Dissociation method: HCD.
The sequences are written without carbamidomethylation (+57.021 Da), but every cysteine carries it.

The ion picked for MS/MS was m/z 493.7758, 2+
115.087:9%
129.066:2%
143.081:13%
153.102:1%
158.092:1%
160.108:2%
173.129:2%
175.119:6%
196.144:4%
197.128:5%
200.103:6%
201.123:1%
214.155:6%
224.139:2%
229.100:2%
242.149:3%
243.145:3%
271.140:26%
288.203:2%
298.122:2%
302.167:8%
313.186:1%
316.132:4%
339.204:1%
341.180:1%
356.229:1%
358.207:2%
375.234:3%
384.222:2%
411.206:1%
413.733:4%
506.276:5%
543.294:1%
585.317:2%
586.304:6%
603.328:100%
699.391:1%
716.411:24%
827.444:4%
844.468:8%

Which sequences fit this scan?
AAQLPMSIR
Assignment confidence: almost certain, 99%

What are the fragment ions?
a2: 115.09
b2: 143.08
y1-NH3: 158.09
int(SI-CO): 173.13
y1: 175.12
int(AQ): 200.10
int(SI): 201.12
int(QL-CO): 214.16
int(PM): 229.10
int(QL): 242.15
a3: 243.15
b3: 271.14
y2: 288.20
int(PMS-H2O): 298.12
y5++: 302.17
int(AQL): 313.19
int(PMS): 316.13
int(QLP): 339.20
a4: 356.23
y3-NH3: 358.21
y3: 375.23
b4: 384.22
y7-H2O++: 413.73
y4: 506.28
y5-H2O: 585.32
y5-NH3: 586.30
y5: 603.33
y6-NH3: 699.39
y6: 716.41
y7-NH3: 827.44
y7: 844.47

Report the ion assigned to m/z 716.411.
Identity of m/z 716.411: y6 - the last 6 residues (LPMSIR), charge 1+.